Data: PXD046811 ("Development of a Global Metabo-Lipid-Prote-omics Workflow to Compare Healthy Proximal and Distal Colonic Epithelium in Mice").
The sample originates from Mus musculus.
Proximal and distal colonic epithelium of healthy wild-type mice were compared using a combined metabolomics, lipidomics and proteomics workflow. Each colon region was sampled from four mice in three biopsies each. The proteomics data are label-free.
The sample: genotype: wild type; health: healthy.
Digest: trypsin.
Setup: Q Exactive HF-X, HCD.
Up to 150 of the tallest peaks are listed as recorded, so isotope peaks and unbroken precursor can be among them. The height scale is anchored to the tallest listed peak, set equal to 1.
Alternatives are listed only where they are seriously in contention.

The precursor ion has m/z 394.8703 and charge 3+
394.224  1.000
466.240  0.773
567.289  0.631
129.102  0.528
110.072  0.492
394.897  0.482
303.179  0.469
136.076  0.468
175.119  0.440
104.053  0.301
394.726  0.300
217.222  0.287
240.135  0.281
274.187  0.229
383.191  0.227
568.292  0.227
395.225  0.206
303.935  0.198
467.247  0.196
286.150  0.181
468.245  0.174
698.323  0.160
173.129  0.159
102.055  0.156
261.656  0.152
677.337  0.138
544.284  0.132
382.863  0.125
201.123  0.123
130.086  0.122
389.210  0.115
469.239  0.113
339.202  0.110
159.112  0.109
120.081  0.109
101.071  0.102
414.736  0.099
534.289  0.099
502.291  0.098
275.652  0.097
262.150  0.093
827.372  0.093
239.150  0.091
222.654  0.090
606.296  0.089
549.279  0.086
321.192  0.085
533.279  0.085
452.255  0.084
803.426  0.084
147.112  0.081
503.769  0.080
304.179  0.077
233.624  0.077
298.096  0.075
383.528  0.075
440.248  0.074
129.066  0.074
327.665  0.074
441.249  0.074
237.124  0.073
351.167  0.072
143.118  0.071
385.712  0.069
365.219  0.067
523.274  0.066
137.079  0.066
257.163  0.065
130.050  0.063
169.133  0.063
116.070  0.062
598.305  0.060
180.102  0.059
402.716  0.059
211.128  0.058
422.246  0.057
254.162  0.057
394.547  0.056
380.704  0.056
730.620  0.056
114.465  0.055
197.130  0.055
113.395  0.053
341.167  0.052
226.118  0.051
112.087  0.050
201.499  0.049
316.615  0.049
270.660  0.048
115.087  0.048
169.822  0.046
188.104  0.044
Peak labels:
- y1 +R, 175.119
- y2 +Q, 303.179
- y3 +Y, 466.240
- y3^2, 233.624
- y4 +T, 567.289
- y5 +M, 698.323
- y6 +E, 827.372
- b2 +QK, 257.163
- y2-NH3, 286.150
- y4-H2O, 549.279
- b2-H2O, 239.150
- b2-NH3, 240.135
- b2-H2O^2, 120.081
- b3-NH3, 339.202
- b5-H2O, 598.305
- a1, 101.071
- Imm-E, 102.055
- Imm-M, 104.053
- Imm-R-NH3, 112.087
- Imm-Y, 136.076
- Imm-Y 13C, 137.079
- y2 13C, 304.179
- y3 13C, 467.247
- y4 13C, 568.292
Proposed sequence: QKVEMTYQR, very strong
Modified residues: none; Precursor mass error: +2.3 ppm; Explained intensity: 38%; Precursor neutral mass: 1181.589 Da; Residues whose order the peaks leave open: Q1-K2